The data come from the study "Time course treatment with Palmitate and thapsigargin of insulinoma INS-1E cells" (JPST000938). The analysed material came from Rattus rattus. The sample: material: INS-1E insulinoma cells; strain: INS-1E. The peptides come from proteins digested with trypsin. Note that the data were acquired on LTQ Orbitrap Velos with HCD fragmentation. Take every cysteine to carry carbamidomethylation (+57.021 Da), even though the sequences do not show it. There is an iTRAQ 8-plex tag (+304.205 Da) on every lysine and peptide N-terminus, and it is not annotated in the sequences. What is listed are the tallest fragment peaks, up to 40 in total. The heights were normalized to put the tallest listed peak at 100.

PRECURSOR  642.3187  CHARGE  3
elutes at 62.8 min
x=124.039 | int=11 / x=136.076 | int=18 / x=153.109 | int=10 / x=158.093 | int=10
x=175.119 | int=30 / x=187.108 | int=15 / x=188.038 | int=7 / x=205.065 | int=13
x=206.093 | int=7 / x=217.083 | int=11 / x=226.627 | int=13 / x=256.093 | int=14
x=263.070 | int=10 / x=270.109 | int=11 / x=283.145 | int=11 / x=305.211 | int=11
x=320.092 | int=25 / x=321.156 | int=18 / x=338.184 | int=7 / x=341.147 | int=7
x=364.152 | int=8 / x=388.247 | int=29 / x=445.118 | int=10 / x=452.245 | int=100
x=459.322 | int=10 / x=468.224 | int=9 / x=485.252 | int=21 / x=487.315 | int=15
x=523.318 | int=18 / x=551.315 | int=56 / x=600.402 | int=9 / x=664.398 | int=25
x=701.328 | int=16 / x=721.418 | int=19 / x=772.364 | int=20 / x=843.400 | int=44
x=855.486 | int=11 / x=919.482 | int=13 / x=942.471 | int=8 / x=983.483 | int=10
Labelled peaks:
175.12 → y1 +R
338.18 → y2 +Y
485.25 → y3 +F
701.33 → y5 +SE
772.36 → y6 +A
843.40 → y7 +A
942.47 → y8 +V
452.25 → b1 +M(ox)
551.32 → b2 +V
664.40 → b3 +I
721.42 → b4 +G
983.48 → b6 +M(ox)D
158.09 → y1-NH3
321.16 → y2-NH3
468.22 → y3-NH3
487.32 → b2-CH4SO
600.40 → b3-CH4SO
919.48 → b6-CH4SO
523.32 → a2
205.07 → int. GM(ox)
217.08 → int. SE
263.07 → int. M(ox)D
320.09 → int. GM(ox)D
364.15 → int. SEF
136.08 → imm Y
305.21 → tag ion
Assignment: M(ox)VIGM(ox)DVAASEFYR - high
Error: -1.8 ppm
Matched intensity: 77%
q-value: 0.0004
Protein: Gamma-enolase (Eno2, P07323)
Observed mass: 1923.934 Da
Residues the ladder does not order: M5-D6, S10-E11